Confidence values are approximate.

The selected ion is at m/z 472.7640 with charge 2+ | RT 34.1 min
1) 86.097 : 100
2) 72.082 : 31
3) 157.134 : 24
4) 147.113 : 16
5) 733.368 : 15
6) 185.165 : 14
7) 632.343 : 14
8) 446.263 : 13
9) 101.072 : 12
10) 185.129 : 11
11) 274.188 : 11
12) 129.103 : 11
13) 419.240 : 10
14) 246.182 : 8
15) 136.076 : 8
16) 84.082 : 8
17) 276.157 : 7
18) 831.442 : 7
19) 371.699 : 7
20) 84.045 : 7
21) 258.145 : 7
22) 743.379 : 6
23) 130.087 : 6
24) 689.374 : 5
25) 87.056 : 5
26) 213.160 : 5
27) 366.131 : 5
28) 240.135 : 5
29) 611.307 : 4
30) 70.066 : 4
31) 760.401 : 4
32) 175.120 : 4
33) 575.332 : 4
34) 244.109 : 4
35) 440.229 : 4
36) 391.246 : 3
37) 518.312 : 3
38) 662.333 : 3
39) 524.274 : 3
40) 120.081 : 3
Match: LAQWGIEK 99%
Mods: none | Elemental formula: C44H69N11O12 | Theoretical neutral mass: 943.5127 Da | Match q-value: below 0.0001 | Protein: N-acetyltransferase domain-containing protein (FUG_LOCUS431455, A0A2H3H0G8)
Identified fragments:
1) 86.097 : 100 = imm. L/I
2) 72.082 : 31 = ?
3) 157.134 : 24 = a2
4) 147.113 : 16 = y1
5) 733.368 : 15 = ?
6) 185.165 : 14 = ?
7) 632.343 : 14 = y5
8) 446.263 : 13 = y4
9) 101.072 : 12 = imm. Q
10) 185.129 : 11 = b2
11) 274.188 : 11 = ?
12) 129.103 : 11 = y1-H2O
13) 419.240 : 10 = ?
14) 246.182 : 8 = ?
15) 136.076 : 8 = ?
16) 84.082 : 8 = imm. K-NH3
17) 276.157 : 7 = y2
18) 831.442 : 7 = y7
19) 371.699 : 7 = y6-H2O++
20) 84.045 : 7 = imm. E-H2O
21) 258.145 : 7 = y2-H2O
22) 743.379 : 6 = y6-NH3
23) 130.087 : 6 = y1-NH3
24) 689.374 : 5 = ?
25) 87.056 : 5 = ?
26) 213.160 : 5 = ?
27) 366.131 : 5 = ?
28) 240.135 : 5 = ?
29) 611.307 : 4 = ?
30) 70.066 : 4 = ?
31) 760.401 : 4 = y6
32) 175.120 : 4 = ?
33) 575.332 : 4 = ?
34) 244.109 : 4 = WG internal
35) 440.229 : 4 = ?
36) 391.246 : 3 = ?
37) 518.312 : 3 = ?
38) 662.333 : 3 = ?
39) 524.274 : 3 = ?
40) 120.081 : 3 = ?

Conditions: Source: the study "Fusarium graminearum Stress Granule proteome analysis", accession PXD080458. The sample was taken from Fusarium graminearum. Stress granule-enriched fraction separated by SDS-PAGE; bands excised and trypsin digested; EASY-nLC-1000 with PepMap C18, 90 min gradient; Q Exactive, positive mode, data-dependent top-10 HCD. Conditions of this sample: extract: stress granule-enriched fraction. Digestion was done with trypsin. The instrument in this experiment was Q Exactive.